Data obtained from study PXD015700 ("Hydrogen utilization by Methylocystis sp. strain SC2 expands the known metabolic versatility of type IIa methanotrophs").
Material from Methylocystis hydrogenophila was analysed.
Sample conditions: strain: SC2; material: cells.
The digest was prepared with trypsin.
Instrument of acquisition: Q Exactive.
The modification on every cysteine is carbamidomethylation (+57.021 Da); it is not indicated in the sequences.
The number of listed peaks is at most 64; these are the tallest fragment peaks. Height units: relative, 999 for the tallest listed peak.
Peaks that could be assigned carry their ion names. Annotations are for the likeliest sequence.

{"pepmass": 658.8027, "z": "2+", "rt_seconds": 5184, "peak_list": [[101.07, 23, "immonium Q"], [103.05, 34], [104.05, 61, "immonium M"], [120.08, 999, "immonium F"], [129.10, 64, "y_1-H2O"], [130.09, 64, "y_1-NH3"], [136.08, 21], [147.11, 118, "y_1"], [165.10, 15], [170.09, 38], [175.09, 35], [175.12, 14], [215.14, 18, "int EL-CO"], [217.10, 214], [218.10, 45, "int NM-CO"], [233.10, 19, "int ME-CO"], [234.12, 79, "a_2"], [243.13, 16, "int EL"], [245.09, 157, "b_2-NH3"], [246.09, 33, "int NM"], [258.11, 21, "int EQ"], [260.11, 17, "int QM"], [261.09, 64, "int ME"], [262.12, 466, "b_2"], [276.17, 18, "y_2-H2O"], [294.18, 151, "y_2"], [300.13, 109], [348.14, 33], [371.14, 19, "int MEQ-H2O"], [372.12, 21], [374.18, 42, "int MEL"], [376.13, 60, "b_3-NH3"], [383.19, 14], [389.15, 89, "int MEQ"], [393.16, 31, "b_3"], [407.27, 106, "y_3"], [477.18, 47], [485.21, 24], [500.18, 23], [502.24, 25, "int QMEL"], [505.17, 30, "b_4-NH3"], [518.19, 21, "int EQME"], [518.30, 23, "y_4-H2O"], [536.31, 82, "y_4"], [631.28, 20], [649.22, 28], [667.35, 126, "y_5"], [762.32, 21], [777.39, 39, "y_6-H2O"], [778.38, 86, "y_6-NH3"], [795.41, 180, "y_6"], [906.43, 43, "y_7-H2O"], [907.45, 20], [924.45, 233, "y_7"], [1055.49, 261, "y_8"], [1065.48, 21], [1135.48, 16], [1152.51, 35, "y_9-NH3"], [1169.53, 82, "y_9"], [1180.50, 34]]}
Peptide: FNMEQMELFK
Estimated confidence: firm
Close rivals: none found
Mods: none; Molecular formula: C59H89N13O17S2; Calculated mass: 1315.5941 Da; Intensity explained: 83%; Bond coverage: 9 of 9; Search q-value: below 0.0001; Neutral mass: 1315.591 Da; Order not fixed by the main ion series: none